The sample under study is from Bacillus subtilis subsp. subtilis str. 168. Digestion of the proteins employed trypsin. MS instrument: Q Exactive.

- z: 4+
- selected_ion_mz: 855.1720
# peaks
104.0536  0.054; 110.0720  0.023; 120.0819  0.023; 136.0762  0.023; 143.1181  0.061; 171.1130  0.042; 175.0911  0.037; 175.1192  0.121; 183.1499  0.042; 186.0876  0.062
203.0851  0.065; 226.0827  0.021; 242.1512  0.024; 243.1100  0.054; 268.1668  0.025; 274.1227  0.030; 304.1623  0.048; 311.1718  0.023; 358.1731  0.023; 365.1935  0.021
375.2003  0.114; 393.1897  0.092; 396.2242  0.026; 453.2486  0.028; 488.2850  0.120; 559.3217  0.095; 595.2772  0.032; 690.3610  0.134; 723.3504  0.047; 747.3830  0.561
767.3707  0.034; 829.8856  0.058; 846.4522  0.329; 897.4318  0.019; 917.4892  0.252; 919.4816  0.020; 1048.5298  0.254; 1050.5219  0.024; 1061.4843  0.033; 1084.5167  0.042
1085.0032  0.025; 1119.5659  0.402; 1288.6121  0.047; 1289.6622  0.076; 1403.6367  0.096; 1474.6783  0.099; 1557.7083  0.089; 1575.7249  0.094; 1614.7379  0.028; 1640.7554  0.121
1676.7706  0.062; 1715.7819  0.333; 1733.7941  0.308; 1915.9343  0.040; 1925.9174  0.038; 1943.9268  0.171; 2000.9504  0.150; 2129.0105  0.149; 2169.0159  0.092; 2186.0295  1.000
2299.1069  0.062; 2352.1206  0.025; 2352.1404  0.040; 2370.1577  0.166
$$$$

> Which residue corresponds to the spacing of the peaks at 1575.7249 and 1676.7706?
The spacing comes out at 101.0457. That corresponds to threonine (T), residue mass 101.0477.

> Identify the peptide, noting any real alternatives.
- TPGHPEFGHTAGVDATTGPLGQGIAMAVGMAIAER | near certain, 99%

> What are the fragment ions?
175.1192: y1
304.1623: y2
375.2003: y3
488.2850: y4
559.3217: y5
690.3610: y6
747.3830: y7
846.4522: y8
917.4892: y9
1048.5298: y10
1119.5659: y11
1289.6622: y13
393.1897: b4
1061.4843: b10
595.2772: b12 2+
1288.6121: b13
1403.6367: b14
1474.6783: b15
1575.7249: b16
1676.7706: b17
1733.7941: b18
1943.9268: b20
2000.9504: b21
2129.0105: b22
2186.0295: b23
2299.1069: b24
2370.1577: b25
358.1731: y3-NH3
365.1935: y7-H2O 2+
1557.7083: b16-H2O
829.8856: b17-H2O 2+
1715.7819: b18-H2O
1925.9174: b20-H2O
2169.0159: b23-NH3
1084.5167: b23-H2O 2+
1085.0032: b23-NH3 2+
2352.1404: b25-H2O
171.1130: a2
1915.9343: a20
175.0911: internal AM-CO
186.0876: internal GQ
203.0851: internal AM
242.1512: internal GIA
243.1100: internal GQG
268.1668: internal GPL
274.1227: internal AMA
396.2242: internal PLGQ
453.2486: internal PLGQG
104.0536: immonium M
110.0720: immonium H
120.0819: immonium F

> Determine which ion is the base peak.
m/z 2186.0295 = b23; the first 23 residues (TPGHPEFGHTAGVDATTGPLGQG), charge 1+.

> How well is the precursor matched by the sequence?
Calc. m/z 855.1724, error -0.5 ppm.

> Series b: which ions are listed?
b4, b10, b12, b13, b14, b15, b16, b17, b18, b20, b21, b22, b23, b24 and b25.

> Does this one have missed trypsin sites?
Zero missed sites.